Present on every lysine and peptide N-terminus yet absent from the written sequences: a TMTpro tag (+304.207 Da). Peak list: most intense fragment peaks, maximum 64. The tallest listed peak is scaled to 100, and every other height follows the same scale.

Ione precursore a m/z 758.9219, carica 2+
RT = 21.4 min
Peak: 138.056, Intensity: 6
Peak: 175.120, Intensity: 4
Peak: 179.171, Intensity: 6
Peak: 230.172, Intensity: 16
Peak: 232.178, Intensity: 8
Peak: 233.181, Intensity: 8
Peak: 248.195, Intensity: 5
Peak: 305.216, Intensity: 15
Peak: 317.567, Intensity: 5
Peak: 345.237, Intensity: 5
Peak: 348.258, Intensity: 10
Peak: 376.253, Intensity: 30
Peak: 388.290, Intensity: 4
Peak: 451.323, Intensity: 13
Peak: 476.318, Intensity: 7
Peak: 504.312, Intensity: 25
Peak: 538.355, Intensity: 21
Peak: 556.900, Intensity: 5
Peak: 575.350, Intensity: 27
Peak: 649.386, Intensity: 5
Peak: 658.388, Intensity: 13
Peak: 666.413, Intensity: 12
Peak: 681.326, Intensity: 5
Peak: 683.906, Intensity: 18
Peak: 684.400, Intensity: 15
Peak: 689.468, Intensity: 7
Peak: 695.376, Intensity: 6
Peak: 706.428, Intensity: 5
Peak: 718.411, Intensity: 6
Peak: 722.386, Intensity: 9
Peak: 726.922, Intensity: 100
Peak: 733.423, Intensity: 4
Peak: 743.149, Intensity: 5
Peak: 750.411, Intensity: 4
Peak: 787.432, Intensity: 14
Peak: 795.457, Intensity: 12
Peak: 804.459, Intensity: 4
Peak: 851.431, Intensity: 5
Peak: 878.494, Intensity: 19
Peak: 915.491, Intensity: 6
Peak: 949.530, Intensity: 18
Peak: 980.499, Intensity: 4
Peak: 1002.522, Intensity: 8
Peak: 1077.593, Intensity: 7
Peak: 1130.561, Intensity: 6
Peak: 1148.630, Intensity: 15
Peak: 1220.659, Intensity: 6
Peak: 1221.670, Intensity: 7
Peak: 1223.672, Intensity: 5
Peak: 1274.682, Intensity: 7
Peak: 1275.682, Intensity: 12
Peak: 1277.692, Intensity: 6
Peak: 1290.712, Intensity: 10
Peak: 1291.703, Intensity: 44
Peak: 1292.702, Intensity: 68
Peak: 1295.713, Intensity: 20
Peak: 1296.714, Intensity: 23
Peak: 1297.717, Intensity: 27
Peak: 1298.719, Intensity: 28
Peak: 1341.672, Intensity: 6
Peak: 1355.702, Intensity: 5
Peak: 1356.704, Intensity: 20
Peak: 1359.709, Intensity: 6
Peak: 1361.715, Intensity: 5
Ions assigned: 451.32 -> y_1 | 538.36 -> y_2 | 666.41 -> y_3 | 795.46 -> y_4 | 376.25 -> b_1 | 504.31 -> b_2 | 575.35 -> b_3 | 722.39 -> b_4 | 851.43 -> b_5 | 649.39 -> y_3-NH3 | 878.49 -> y_5-CH4SO | 949.53 -> y_6-CH4SO | 1077.59 -> y_7-CH4SO | 658.39 -> b_4-CH4SO | 787.43 -> b_5-CH4SO | 915.49 -> b_6-CH4SO | 1002.52 -> b_7-CH4SO | 348.26 -> a_1 | 476.32 -> a_2 | 726.92 -> precursor-CH4SO++ | 750.41 -> precursor-NH3++ | 305.22 -> cleaved tag
Leading candidate: AQAM[+15.9949]EQSK
Confidence: 0.99
Modifications: oxidation on M4 | Monoisotopic mass: 1515.8212 Da | Intensity explained: 44% | Bonds covered: 7 of 7 | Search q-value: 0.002 | Protein's organism: Mus musculus

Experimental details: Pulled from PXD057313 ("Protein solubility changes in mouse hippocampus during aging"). The sample was obtained from Mus musculus. Sample details: run type: fraction series; material: hippocampus; fraction: 40. The peptides come from proteins digested with trypsin. The mass spectrometer used was Orbitrap Exploris 480, with HCD as the fragmentation method.